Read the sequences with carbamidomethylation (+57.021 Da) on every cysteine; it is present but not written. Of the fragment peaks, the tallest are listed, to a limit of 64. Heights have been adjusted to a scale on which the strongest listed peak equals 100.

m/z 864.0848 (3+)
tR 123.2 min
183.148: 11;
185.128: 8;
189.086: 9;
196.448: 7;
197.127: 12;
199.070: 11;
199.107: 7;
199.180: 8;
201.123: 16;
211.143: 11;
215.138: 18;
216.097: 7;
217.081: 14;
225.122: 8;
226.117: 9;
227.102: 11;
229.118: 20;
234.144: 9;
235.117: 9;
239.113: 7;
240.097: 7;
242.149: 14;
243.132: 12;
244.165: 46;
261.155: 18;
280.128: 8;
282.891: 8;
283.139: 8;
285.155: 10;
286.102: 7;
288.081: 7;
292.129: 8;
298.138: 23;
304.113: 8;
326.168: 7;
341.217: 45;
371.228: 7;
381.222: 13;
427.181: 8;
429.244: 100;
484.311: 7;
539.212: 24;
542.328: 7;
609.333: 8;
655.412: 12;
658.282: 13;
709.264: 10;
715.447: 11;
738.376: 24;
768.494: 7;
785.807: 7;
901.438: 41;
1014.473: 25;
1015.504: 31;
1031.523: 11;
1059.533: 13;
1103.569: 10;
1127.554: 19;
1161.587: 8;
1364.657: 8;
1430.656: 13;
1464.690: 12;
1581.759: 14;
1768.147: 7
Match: KLEIDDGDELTAEFLYEEVHPK (90%)
Precursor error: -6.2 ppm
Share of listed intensity explained: 18%
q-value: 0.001
Measured neutral mass: 2589.233 Da
Fragment matches: b4-NH3++ 234.144, y2 244.165, b3 371.228, y3 381.222, b4 484.311, y5 609.333, y6 738.376, y7 901.438, y9 1161.587

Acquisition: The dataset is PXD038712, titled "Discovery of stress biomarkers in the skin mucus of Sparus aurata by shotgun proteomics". In terms of species, the sample is from Sparus aurata. Experimental condition: material: skin mucus; treatment: hypoxia. Digestion was done with trypsin. Recorded on Q Exactive.